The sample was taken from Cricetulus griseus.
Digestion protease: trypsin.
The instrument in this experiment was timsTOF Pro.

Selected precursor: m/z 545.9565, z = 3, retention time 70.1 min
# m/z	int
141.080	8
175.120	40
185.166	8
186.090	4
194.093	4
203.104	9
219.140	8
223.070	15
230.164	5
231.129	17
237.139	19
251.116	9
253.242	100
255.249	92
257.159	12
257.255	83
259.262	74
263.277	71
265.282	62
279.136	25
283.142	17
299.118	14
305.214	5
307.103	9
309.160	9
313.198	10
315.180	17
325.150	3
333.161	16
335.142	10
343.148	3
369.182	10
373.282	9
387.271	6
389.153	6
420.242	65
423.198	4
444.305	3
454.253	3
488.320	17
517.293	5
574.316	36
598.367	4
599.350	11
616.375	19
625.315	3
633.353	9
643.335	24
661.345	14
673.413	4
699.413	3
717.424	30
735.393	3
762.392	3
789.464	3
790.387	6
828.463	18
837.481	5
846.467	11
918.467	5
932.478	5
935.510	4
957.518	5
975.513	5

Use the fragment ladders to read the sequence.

The precursor, m/z 545.9565 with charge state 3+, has neutral mass 1634.848 Da.

The y series goes from the C-terminus, and its starting value is water plus a proton (19.018):
y1 175.120: +156.102 = R
y3 387.271: +212.151 = perhaps L/I + V (order unknown)
y4 488.320: +101.049 = T
y5 616.375: +128.055 = Q
y6 717.424: +101.049 = T
y7 846.467: +129.043 = E
y8 975.513: +129.046 = E
The whole peptide (MH+) lies 660.34 above the last y ion, matching residues not identified by this step

Starting from a proton (1.007), the b series reads from the N-terminus:
b1 420.242: +419.235 = D with the terminal +304.21
b2 517.293: +97.051 = P
b3 574.316: +57.023 = G
b4 661.345: +87.029 = S
b5 790.387: +129.042 = E

The steps fix [+304.2071]-DPGSEETQT[gap 212.151]R, where a mass stands for residues that they leave open.

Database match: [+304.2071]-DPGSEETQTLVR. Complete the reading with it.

212.151 = LV (calculated 212.152)
The whole peptide comes to 1634.844 Da, against 1634.848 measured.

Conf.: secure, 99%
Assignments:
y1+	175.12
y2-NH3+	257.16
intact tag	305.21
y3+	387.27
b1+	420.24
y4+	488.32
b2+	517.29
b3+	574.32
y5-H2O+	598.37
y5-NH3+	599.35
y5+	616.38
a4+	633.35
b4-H2O+	643.34
b4+	661.35
y6-H2O+	699.41
y6+	717.42
a5+	762.39
b5+	790.39
y7-H2O+	828.46
y7+	846.47
y8+	975.51